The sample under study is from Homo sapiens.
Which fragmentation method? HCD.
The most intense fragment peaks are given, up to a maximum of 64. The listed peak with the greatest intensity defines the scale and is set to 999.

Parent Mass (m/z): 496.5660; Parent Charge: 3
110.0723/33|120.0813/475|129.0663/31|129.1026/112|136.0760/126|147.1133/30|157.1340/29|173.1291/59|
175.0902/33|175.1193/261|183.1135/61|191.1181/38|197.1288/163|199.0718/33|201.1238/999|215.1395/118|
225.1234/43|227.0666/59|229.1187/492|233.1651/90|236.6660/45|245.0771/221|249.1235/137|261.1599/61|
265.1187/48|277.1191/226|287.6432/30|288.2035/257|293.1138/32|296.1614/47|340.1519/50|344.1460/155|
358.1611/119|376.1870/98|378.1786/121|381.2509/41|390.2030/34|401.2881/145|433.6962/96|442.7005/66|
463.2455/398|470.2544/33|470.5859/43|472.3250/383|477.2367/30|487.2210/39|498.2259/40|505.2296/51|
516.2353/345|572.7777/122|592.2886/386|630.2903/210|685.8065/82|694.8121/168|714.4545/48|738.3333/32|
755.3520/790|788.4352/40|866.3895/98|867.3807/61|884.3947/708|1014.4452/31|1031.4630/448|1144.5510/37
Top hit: VEDLFEYEGC[+57.0215]KV (prob. 0.90)
Elemental formula: C66H98N14O23S
Monoisotopic mass: 1486.6650 Da
Error: +7.5 ppm
Bond coverage: 9 of 11
Precursor neutral mass: 1486.676 Da
Order taken from the database: G9-K11
Identified fragments:
110.0723/33 unassigned|120.0813/475 immonium F|129.0663/31 unassigned|129.1026/112 unassigned|136.0760/126 immonium Y|147.1133/30 unassigned|157.1340/29 unassigned|173.1291/59 unassigned|
175.0902/33 unassigned|175.1193/261 unassigned|183.1135/61 unassigned|191.1181/38 unassigned|197.1288/163 unassigned|199.0718/33 unassigned|201.1238/999 a_2|215.1395/118 unassigned|
225.1234/43 unassigned|227.0666/59 unassigned|229.1187/492 b_2|233.1651/90 unassigned|236.6660/45 unassigned|245.0771/221 unassigned|249.1235/137 unassigned|261.1599/61 unassigned|
265.1187/48 unassigned|277.1191/226 internal-FE|287.6432/30 y_5-H2O++|288.2035/257 unassigned|293.1138/32 unassigned|296.1614/47 unassigned|340.1519/50 unassigned|344.1460/155 b_3|
358.1611/119 unassigned|376.1870/98 unassigned|378.1786/121 y_6++|381.2509/41 unassigned|390.2030/34 unassigned|401.2881/145 unassigned|433.6962/96 y_7-H2O++|442.7005/66 y_7++|
463.2455/398 y_4|470.2544/33 unassigned|470.5859/43 unassigned|472.3250/383 unassigned|477.2367/30 unassigned|487.2210/39 unassigned|498.2259/40 unassigned|505.2296/51 unassigned|
516.2353/345 y_8++|572.7777/122 y_9++|592.2886/386 y_5|630.2903/210 y_10++|685.8065/82 b_11++|694.8121/168 y_11++|714.4545/48 unassigned|738.3333/32 unassigned|
755.3520/790 y_6|788.4352/40 unassigned|866.3895/98 y_7-H2O|867.3807/61 unassigned|884.3947/708 y_7|1014.4452/31 y_8-NH3|1031.4630/448 y_8|1144.5510/37 y_9